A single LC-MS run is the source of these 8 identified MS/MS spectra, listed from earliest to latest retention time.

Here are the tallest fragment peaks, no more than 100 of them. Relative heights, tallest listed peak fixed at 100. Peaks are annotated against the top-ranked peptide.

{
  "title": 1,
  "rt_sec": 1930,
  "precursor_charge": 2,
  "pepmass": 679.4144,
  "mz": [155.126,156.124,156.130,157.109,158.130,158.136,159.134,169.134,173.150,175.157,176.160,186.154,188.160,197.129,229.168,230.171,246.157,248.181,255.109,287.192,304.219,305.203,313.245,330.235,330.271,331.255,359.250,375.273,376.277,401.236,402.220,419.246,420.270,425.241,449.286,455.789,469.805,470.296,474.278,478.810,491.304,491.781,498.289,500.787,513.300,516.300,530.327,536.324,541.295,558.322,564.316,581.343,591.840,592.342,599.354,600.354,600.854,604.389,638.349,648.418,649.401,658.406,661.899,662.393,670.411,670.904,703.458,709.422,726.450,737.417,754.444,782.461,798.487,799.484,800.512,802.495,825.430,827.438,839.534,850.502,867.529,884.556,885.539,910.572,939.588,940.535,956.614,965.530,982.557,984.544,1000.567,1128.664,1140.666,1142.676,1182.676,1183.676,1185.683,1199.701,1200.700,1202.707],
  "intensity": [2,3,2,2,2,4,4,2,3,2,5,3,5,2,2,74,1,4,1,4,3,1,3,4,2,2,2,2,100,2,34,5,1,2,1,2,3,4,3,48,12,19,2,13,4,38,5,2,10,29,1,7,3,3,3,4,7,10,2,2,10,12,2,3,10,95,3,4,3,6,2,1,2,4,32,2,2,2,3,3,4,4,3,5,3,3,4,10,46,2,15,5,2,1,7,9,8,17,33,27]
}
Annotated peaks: 169.13 is int PV-CO, 197.13 is int PV, 230.17 is cleaved tag, 287.19 is b1, 359.25 is y1-NH3, 376.28 is y1, 402.22 is b2, 425.24 is int PVLD, 469.81 is y6-H2O++, 470.30 is y6-NH3++, 474.28 is y2-NH3, 478.81 is y6++, 491.30 is y2, 491.78 is b7++, 530.33 is a3, 536.32 is y7++, 541.30 is b3-NH3, 558.32 is b3, 604.39 is y3, 638.35 is b4-NH3, 670.41 is p-H2O++, 670.90 is p-NH3++, 703.46 is y4, 726.45 is a5, 737.42 is b5-NH3, 754.44 is b5, 800.51 is y5, 839.53 is a6, 850.50 is b6-NH3, 867.53 is b6, 939.59 is y6-NH3, 956.61 is y6, 965.53 is b7-NH3, 982.56 is b7
Peptide call: [+229.1629]-GDRPVLDK[+229.1629] - confident, 99%
Explained intensity: 63% | Bonds covered: 7 of 7 | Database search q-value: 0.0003 | Neutral mass: 1356.814 Da

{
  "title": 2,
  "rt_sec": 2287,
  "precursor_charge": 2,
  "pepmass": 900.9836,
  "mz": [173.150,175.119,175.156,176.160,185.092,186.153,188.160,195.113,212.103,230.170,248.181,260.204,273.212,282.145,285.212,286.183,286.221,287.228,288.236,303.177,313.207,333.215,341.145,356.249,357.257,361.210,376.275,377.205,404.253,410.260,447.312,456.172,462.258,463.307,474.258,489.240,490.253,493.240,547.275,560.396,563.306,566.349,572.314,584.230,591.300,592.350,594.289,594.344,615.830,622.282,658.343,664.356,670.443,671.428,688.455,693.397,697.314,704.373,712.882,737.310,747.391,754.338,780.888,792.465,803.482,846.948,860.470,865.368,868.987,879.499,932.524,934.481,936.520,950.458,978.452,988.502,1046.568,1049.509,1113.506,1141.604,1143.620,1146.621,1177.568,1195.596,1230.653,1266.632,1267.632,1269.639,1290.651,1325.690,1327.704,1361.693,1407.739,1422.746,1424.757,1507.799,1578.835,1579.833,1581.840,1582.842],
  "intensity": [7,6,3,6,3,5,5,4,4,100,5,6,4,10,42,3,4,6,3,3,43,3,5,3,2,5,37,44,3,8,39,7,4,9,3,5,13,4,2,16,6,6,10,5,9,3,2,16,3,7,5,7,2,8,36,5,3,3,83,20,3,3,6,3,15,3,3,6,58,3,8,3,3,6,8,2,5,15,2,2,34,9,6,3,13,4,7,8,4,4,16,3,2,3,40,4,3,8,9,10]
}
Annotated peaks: 185.09 is int PS, 195.11 is int PP, 212.10 is int PN, 230.17 is cleaved tag, 282.15 is int PPS, 341.15 is int PNE, 376.28 is y1, 377.21 is b1, 410.26 is b2-CH4SO, 447.31 is y2, 456.17 is int PNED, 474.26 is b2, 493.24 is int PPSPN, 560.40 is y3, 563.31 is y8-H2O++, 572.31 is y8++, 584.23 is int PNEDQ, 594.34 is b4-CH4SO, 615.83 is y9++, 622.28 is int PPSPNE, 658.34 is b4, 664.36 is y10++, 670.44 is y4-H2O, 671.43 is y4-NH3, 688.46 is y4, 697.31 is int PNEDQI, 704.37 is y11-NH3++, 712.88 is y11++, 803.48 is y5, 868.99 is p-CH4SO++, 932.52 is y6, 934.48 is b7-CH4SO, 1046.57 is y7, 1049.51 is b8-CH4SO, 1113.51 is b8, 1143.62 is y8, 1177.57 is b9-CH4SO, 1230.65 is y9, 1290.65 is b10-CH4SO, 1327.70 is y10, 1361.69 is b11-CH4SO, 1407.74 is y11-NH3, 1424.76 is y11
Peptide call: [+229.1629]-M[+15.9949]PPSPNEDQIAK[+229.1629] - confident, 99%
Explained intensity: 65% | Bonds covered: 11 of 11 | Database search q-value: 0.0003 | Neutral mass: 1799.953 Da

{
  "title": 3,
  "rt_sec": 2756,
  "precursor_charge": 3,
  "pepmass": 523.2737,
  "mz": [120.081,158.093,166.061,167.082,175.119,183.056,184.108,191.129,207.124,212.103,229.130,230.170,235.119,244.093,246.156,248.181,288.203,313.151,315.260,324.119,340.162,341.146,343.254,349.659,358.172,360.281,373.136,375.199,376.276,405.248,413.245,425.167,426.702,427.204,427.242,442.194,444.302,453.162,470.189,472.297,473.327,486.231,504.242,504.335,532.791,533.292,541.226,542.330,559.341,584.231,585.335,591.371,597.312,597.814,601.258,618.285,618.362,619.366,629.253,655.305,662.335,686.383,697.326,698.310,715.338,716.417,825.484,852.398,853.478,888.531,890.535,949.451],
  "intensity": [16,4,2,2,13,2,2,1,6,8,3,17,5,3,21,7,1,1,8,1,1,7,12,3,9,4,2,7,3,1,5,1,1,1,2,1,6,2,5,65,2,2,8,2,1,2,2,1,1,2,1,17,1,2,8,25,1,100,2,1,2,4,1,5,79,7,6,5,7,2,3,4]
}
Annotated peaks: 120.08 is imm F, 158.09 is y1-NH3, 175.12 is y1, 184.11 is int PN-CO, 207.12 is int PH-CO, 212.10 is int PN, 229.13 is y2-NH3, 230.17 is cleaved tag, 235.12 is int PH, 244.09 is int NE, 246.16 is y2, 315.26 is a1, 341.15 is int PNE, 343.25 is b1, 349.66 is y6-NH3++, 358.17 is y6++, 373.14 is int NEE, 375.20 is y3, 426.70 is y7++, 427.20 is y7++ iso1, 427.24 is b5++, 444.30 is a2, 470.19 is int PNEE, 472.30 is b2, 486.23 is y4-H2O, 504.24 is y4, 532.79 is b7++, 533.29 is b7++ iso1, 541.23 is int PNEEA, 591.37 is a3, 597.31 is b8++, 601.26 is y5-NH3, 618.29 is y5, 619.37 is b3, 697.33 is y6-H2O, 698.31 is y6-NH3, 715.34 is y6, 716.42 is b4, 825.48 is a5, 852.40 is y7, 853.48 is b5, 949.45 is y8
Peptide call: [+229.1629]-IEFPHPNEEAR - confident, 99%
Explained intensity: 89% | Bonds covered: 10 of 10 | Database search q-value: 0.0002 | Neutral mass: 1566.799 Da

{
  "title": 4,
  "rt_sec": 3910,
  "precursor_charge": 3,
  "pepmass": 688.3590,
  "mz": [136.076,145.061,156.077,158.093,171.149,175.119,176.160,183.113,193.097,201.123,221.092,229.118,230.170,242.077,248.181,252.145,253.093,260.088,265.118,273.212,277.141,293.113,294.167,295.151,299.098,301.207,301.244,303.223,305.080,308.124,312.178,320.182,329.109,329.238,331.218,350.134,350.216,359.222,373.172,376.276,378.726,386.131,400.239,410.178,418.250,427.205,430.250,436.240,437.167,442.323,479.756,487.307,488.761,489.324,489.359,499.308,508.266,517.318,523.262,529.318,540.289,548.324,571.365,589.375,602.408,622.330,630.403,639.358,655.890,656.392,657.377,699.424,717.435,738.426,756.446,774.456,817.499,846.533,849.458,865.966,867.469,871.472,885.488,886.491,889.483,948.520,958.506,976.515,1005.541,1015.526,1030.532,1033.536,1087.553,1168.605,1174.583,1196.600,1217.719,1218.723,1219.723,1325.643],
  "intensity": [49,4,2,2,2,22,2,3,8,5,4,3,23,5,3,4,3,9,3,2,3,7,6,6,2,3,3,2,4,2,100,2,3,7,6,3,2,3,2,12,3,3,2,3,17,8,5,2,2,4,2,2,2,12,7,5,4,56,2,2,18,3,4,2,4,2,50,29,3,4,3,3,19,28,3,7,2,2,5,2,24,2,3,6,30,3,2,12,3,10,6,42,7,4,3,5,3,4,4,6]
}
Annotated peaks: 136.08 is imm Y, 145.06 is int SG, 158.09 is y1-NH3, 175.12 is y1, 183.11 is int LS-H2O, 193.10 is int GY-CO, 201.12 is int LS, 221.09 is int GY, 229.12 is int EV, 230.17 is cleaved tag, 242.08 is int SGD-H2O, 253.09 is int DH, 260.09 is int SGD, 265.12 is int YE-CO, 293.11 is int YE, 294.17 is y2-H2O, 295.15 is y2-NH3, 303.22 is a1, 308.12 is int SGY, 312.18 is y2, 320.18 is y5++, 331.22 is b1, 350.13 is int GYE, 373.17 is int LSGD, 400.24 is b2-H2O, 410.18 is y3-NH3, 418.25 is b2, 427.21 is y3, 437.17 is int SGYE, 489.32 is a3, 499.31 is b3-H2O, 517.32 is b3, 523.26 is y4-NH3, 540.29 is y4, 602.41 is a4, 622.33 is y5-NH3, 630.40 is b4, 639.36 is y5, 699.42 is b5-H2O, 717.44 is b5, 738.43 is y6, 756.45 is b6-H2O, 774.46 is b6, 849.46 is y7-H2O, 867.47 is y7, 871.47 is b7-H2O, 889.48 is b7, 948.52 is a8, 958.51 is b8-H2O, 976.52 is b8, 1005.54 is a9, 1015.53 is b9-H2O, 1030.53 is y8, 1033.54 is b9, 1087.55 is y9, 1168.61 is a10, 1174.58 is y10, 1196.60 is b10, 1325.64 is b11
Peptide call: [+229.1629]-TSVLSGDSGYEVVLDHR - confident, 99%
Explained intensity: 84% | Bonds covered: 16 of 16 | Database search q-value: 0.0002 | Neutral mass: 2062.055 Da

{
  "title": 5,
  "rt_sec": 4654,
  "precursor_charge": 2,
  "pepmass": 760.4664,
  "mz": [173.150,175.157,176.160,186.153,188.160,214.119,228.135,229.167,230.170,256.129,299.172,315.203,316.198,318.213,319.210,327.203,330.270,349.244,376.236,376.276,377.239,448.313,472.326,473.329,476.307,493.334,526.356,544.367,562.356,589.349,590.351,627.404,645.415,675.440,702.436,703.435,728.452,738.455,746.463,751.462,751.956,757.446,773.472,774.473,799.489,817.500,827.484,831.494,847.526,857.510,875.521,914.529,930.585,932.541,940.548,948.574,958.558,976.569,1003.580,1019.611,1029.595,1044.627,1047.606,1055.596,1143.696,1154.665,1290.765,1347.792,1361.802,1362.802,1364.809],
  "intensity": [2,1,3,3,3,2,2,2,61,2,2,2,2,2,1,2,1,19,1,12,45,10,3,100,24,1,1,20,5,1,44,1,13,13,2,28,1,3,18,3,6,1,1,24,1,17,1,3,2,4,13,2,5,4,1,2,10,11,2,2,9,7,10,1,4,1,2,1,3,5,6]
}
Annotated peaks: 214.12 is int VN, 228.14 is int NL, 230.17 is cleaved tag, 299.17 is int NLA, 327.20 is int VNL, 349.24 is a1, 376.28 is y1, 377.24 is b1, 448.31 is a2, 473.33 is y2, 476.31 is b2, 526.36 is y3-H2O, 544.37 is y3, 562.36 is a3, 590.35 is b3, 627.40 is y4-H2O, 645.42 is y4, 675.44 is a4, 703.44 is b4, 728.45 is y5-H2O, 746.46 is y5, 751.46 is p-H2O++, 751.96 is p-NH3++, 757.45 is b5-NH3, 774.47 is b5, 799.49 is y6-H2O, 817.50 is y6, 847.53 is a6, 857.51 is b6-H2O, 875.52 is b6, 930.59 is y7, 948.57 is a7, 958.56 is b7-H2O, 976.57 is b7, 1019.61 is a8, 1029.60 is b8-H2O, 1044.63 is y8, 1047.61 is b8, 1143.70 is y9
Peptide call: [+229.1629]-FVNLATTAPK[+229.1629] - confident, 99%
Explained intensity: 89% | Bonds covered: 9 of 9 | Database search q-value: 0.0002 | Neutral mass: 1518.918 Da

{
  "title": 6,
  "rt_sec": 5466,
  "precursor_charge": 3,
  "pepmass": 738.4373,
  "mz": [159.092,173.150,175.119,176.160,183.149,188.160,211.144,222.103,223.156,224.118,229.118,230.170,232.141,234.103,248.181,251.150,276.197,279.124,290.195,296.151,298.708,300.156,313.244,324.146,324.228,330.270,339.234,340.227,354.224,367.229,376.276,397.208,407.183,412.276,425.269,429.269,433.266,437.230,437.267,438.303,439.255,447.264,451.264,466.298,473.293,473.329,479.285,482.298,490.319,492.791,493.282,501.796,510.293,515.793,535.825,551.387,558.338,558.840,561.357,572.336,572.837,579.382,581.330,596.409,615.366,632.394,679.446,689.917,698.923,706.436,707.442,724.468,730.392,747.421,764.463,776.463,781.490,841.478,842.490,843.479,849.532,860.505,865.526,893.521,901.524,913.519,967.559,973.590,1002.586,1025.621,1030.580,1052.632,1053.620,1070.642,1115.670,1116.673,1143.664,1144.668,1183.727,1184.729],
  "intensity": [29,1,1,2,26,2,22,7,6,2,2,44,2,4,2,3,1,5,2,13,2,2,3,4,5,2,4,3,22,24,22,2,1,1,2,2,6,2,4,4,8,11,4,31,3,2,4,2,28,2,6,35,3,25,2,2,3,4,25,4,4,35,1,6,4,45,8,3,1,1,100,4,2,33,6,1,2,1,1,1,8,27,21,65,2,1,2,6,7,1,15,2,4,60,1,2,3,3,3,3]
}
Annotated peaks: 159.09 is imm W, 183.15 is int IP-CO, 211.14 is int IP, 223.16 is int HI-CO, 229.12 is int ID, 230.17 is cleaved tag, 251.15 is int HI, 290.20 is b3++, 296.15 is int WH-CO, 300.16 is int IDA, 324.15 is int WH, 324.23 is int IPI, 339.23 is a1, 354.22 is b4++, 367.23 is b1, 376.28 is y1, 437.23 is int WHI, 438.30 is a2, 439.26 is int PIID, 447.26 is b5++, 466.30 is b2, 473.29 is y2-NH3, 490.32 is y2, 510.29 is int PIIDA, 515.79 is b6++, 535.83 is y8++, 551.39 is a3, 561.36 is y3, 572.34 is b7++, 572.84 is b7++ iso1, 579.38 is b3, 581.33 is int PIIDAA, 615.37 is y4-NH3, 632.39 is y4, 679.45 is a4, 707.44 is b4, 730.39 is y5-NH3, 747.42 is y5, 842.49 is y6-H2O, 843.48 is y6-NH3, 860.51 is y6, 865.53 is a5, 893.52 is b5, 973.59 is y7, 1002.59 is a6, 1030.58 is b6, 1052.63 is y8-H2O, 1053.62 is y8-NH3, 1070.64 is y8, 1115.67 is a7, 1116.67 is a7 iso1, 1143.66 is b7, 1144.67 is b7 iso1, 1183.73 is y9, 1184.73 is y9 iso1
Peptide call: [+229.1629]-HVLQWHIPIIDAANK[+229.1629] - confident, 99%
Explained intensity: 84% | Bonds covered: 14 of 14 | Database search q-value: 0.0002 | Neutral mass: 2212.290 Da

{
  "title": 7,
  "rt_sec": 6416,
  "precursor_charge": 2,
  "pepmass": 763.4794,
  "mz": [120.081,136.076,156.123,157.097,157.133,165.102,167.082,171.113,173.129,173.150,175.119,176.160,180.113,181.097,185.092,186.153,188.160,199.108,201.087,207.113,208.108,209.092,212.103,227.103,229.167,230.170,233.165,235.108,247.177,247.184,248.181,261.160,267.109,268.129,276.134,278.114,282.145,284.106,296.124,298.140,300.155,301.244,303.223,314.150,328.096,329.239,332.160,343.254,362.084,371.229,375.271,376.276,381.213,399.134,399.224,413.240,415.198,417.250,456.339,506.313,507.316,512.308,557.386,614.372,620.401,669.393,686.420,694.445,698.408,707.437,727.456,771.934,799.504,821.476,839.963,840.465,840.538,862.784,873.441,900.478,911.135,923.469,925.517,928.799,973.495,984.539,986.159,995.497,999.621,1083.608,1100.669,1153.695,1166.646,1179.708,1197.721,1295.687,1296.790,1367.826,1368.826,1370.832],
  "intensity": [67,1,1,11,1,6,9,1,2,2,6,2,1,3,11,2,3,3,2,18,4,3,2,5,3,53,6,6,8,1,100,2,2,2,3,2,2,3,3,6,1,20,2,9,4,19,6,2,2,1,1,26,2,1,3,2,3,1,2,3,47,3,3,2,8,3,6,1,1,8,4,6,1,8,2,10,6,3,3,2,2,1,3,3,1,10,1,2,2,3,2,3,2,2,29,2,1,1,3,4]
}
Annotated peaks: 175.12 is y1, 230.17 is cleaved tag, 301.24 is a1, 329.24 is b1, 614.37 is b4, 669.39 is y6-NH3, 686.42 is y6, 727.46 is b5, 799.50 is y7, 840.54 is b6, 999.62 is y9, 1100.67 is y10, 1179.71 is y11-H2O, 1197.72 is y11
Peptide call: [+229.1629]-VPTSLIPTTLVR - probable, 90%
Explained intensity: 23% | Bonds covered: 7 of 11 | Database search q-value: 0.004 | Neutral mass: 1524.944 Da

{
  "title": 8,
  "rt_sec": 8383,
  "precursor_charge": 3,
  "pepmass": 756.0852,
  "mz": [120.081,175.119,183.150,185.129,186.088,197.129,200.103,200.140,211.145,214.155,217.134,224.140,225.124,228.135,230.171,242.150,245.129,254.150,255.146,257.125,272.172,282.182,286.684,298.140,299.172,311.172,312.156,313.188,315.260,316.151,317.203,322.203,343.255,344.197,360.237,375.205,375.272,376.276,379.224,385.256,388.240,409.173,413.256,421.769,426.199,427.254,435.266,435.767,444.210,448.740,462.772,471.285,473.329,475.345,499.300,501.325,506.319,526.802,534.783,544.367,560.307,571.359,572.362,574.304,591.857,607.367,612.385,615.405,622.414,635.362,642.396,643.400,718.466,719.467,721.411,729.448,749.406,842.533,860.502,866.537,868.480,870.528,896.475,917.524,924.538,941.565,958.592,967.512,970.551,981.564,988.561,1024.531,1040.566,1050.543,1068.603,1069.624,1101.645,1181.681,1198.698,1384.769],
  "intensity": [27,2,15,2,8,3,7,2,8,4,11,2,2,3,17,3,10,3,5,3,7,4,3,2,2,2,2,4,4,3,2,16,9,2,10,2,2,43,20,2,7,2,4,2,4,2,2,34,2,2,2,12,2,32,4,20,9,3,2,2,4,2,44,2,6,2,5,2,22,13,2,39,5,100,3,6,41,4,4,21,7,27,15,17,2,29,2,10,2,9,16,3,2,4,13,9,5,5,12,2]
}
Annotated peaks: 120.08 is imm F, 175.12 is y1, 230.17 is cleaved tag, 242.15 is int LAG, 255.15 is y2-NH3, 272.17 is y2, 282.18 is int PLA, 315.26 is a1, 343.26 is b1, 375.21 is int FLN, 385.26 is y3, 499.30 is y4, 506.32 is b2, 607.37 is a3, 612.39 is y5, 635.36 is b3, 721.41 is a4, 749.41 is b4, 860.50 is y7, 868.48 is a5, 896.48 is b5, 917.52 is y8, 967.51 is b6, 970.55 is y9-H2O, 988.56 is y9, 1050.54 is b7-H2O, 1101.65 is y10, 1181.68 is y11-NH3, 1198.70 is y11
Peptide call: [+229.1629]-IYENFATPLAGTFLNLPR - confident, 99%
Explained intensity: 27% | Bonds covered: 16 of 17 | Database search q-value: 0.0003 | Neutral mass: 2265.234 Da

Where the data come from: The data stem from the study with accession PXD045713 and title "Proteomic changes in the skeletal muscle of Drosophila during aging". The sample is from Drosophila melanogaster. The proteins were cleaved with trypsin. The spectra come from Orbitrap Fusion, and fragmentation was by HCD.